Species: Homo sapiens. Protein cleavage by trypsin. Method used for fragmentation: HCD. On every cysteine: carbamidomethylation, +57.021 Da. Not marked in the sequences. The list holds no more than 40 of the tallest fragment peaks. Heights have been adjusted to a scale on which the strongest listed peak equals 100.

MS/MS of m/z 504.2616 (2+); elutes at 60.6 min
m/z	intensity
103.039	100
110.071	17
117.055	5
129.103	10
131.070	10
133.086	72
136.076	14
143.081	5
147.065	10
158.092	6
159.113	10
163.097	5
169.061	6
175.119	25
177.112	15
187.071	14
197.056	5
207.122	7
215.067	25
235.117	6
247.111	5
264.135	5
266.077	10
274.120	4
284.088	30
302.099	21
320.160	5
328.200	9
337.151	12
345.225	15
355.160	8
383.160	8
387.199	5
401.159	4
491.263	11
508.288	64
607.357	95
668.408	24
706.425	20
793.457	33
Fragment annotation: 175.119 (y1); 345.225 (y3); 508.288 (y4); 607.357 (y5); 706.425 (y6); 793.457 (y7); 215.067 (b2); 302.099 (b3); 158.092 (y1-NH3); 328.200 (y3-NH3); 491.263 (y4-NH3); 197.056 (b2-H2O); 284.088 (b3-H2O); 383.160 (b4-H2O); 187.071 (a2); 320.160 (internal-VYG); 136.076 (imm. Y)
Sequences that fit:
- [+42.0106]-GDSVVYGLR - 99%
Molecular formula: C44H70N12O15; Backbone bonds with an ion: 6 of 8; Protein: Osteopontin (SPP1, P10451); Residues: 160-168; Species: Homo sapiens; Measured neutral mass: 1006.509 Da; Order taken from the database: G1-D2, G7-L8